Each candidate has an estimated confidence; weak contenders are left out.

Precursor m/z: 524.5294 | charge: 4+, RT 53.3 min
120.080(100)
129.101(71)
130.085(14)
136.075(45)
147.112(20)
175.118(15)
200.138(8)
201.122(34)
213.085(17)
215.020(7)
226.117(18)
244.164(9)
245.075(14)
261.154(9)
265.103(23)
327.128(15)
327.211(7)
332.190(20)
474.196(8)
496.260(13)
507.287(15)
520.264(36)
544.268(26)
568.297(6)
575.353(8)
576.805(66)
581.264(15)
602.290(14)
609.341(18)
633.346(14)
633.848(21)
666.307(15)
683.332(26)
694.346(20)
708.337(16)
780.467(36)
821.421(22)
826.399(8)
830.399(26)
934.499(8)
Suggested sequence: DIKPDNFLIGRPGQPDANK [firm]
Modifications: none | Molecular formula: C92H147N27O29 | Monoisotopic mass: 2094.0858 Da | Precursor mass error: +1.3 ppm | Intensity explained: 68% | From protein: Casein kinase I homolog 2 (YCK2, P23292) | Taxon: Saccharomyces cerevisiae | Precursor neutral mass: 2094.088 Da
Peak labels:
120.080 → imm F
129.101 → y1-H2O
130.085 → y1-NH3
147.112 → y1
201.122 → a2
213.085 → PD internal
226.117 → QP internal
261.154 → y2
327.128 → PDN internal
327.211 → IGR internal
332.190 → y3
474.196 → PDNF internal
520.264 → y10^2
544.268 → y5
568.297 → y11-NH3^2
576.805 → y11^2
633.346 → y12^2
633.848 → y12^2 iso1
666.307 → b6-NH3
683.332 → b6
821.421 → y15^2
826.399 → y8
830.399 → b7

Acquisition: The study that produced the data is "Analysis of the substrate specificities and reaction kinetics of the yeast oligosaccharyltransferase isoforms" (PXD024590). This one is from Saccharomyces cerevisiae. Immunopurified OST complexes (Ost4-1D4 tag) digested by FASP with trypsin; for site occupancy, peptides deglycosylated with EndoH; C18 ZipTip desalting; nanoLC C18 on Q Exactive, HCD data-dependent MS/MS (400–2000 m/z for occupancy, 800–2000 m/z for glycoprofiling). Conditions of this sample: strain: BY4742 derivative; material: purified oligosaccharyltransferase complex; genotype: OST3 complex only (ost6 deletion, OST3 overexpression, OST4-1D4 tag); extract: tryptic peptides, EndoH deglycosylated. The proteins were cleaved with trypsin. Tandem mass spectra were obtained on Q Exactive by means of HCD fragmentation.